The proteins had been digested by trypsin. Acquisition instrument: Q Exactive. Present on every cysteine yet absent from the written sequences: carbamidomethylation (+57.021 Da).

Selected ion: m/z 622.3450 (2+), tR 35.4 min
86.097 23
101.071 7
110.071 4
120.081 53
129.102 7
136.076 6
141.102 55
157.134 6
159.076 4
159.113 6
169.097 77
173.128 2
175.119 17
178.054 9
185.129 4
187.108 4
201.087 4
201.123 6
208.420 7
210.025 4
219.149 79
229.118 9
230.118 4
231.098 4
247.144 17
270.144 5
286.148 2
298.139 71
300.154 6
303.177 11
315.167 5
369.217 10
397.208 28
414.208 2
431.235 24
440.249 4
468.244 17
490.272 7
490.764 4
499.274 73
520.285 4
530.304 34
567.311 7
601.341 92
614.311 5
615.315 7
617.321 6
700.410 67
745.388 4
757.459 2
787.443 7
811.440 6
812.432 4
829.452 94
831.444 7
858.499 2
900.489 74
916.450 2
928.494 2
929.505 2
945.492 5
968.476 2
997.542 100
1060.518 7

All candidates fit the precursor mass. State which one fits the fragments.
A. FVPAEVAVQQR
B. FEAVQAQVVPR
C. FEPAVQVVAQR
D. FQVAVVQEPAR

A fits best.

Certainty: confident
Ion assignments: imm Q (101.071) | imm F (120.081) | internal PA-CO (141.102) | internal PA (169.097) | y1 (175.119) | internal AE (201.087) | internal EV-CO (201.123) | a2 (219.149) | internal EV (229.118) | b2 (247.144) | y2-NH3 (286.148) | internal PAE (298.139) | internal AEV (300.154) | y2 (303.177) | internal VPAE (397.208) | y3-NH3 (414.208) | y3 (431.235) | internal PAEVA (468.244) | y9-H2O 2+ (490.272) | y9-NH3 2+ (490.764) | y9 2+ (499.274) | y4 (530.304) | internal PAEVAV (567.311) | y5 (601.341) | y6 (700.410) | y7-H2O (811.440) | y7-NH3 (812.432) | y7 (829.452) | y8 (900.489) | y9 (997.542)